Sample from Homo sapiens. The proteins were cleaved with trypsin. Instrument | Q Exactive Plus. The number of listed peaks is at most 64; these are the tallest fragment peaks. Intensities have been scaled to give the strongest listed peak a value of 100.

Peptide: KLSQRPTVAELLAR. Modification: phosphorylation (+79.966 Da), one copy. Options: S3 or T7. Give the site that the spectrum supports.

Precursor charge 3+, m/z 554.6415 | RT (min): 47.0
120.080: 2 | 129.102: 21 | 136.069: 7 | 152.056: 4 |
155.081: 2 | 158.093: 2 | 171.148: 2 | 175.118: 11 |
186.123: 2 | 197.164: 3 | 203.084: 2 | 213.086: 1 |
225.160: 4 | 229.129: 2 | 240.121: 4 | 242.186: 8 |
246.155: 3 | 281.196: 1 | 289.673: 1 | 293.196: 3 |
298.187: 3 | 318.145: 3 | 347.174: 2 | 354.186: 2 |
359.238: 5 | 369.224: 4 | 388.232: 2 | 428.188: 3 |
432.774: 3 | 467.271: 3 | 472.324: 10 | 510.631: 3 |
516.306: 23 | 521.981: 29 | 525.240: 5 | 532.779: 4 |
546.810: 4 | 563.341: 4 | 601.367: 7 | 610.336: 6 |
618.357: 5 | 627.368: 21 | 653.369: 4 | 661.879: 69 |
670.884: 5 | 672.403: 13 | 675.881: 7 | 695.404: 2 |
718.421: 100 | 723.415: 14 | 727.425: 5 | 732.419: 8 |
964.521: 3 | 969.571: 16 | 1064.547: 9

The modification resides on S3; written in full, KLS[Phospho]QRPTVAELLAR. Ion evidence (y(10) 2+ at 563.341, y(11) 2+ at 627.368 and y(9) at 969.571) fits S3, not T7.

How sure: 99%
Labelled peaks: 158.09 y(1)-NH3; 175.12 y(1); 225.16 b(2)-NH3; 229.13 y(2)-NH3; 242.19 b(2); 246.16 y(2); 298.19 b(5)-H3PO4 2+; 347.17 b(5) 2+; 359.24 y(3); 472.32 y(4); 521.98 prec-H3PO4 3+; 546.81 b(10)-H3PO4 2+; 563.34 y(10) 2+; 601.37 y(5); 618.36 y(11)-H2O 2+; 627.37 y(11) 2+; 661.88 y(12)-H3PO4 2+; 672.40 y(6); 695.40 b(13)-H3PO4 2+; 718.42 y(13)-H3PO4 2+; 969.57 y(9)